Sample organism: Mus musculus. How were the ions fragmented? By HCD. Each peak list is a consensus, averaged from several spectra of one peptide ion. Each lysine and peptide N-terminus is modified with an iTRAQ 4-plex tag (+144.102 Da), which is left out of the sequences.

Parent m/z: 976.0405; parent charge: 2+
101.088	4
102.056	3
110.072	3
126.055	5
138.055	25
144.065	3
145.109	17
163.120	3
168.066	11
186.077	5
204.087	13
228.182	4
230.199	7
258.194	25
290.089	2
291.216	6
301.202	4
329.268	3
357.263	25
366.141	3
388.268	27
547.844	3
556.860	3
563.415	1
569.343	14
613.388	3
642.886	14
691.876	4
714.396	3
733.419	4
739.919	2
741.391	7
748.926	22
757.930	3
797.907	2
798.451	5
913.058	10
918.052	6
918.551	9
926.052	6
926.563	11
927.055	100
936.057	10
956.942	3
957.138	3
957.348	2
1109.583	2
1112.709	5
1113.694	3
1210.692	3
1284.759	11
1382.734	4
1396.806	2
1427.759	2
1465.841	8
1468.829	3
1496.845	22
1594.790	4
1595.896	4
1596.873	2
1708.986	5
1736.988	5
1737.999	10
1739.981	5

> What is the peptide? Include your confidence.
1. LVPDGDVKQRS(ph)PK: very strong, 99%

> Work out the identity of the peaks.
291.22 is y1, 388.27 is y2, 1210.69 is y7, 1382.73 is y9, 691.88 is y9++, 797.91 is y11++, 258.19 is b1, 357.26 is b2, 569.34 is b4, 741.39 is b6, 1396.81 is b10, 613.39 is y4-H3PO4, 1112.71 is y7-H3PO4, 556.86 is y7-H3PO4++, 1284.76 is y9-H3PO4, 642.89 is y9-H3PO4++, 1496.85 is y11-H3PO4, 748.93 is y11-H3PO4++, 1465.84 is b11-H3PO4, 733.42 is b11-H3PO4++, 230.20 is a1, 329.27 is a2, 927.06 is p-H3PO4++, 145.11 is tag ion, 1113.69 is y7-H3PO4 M+1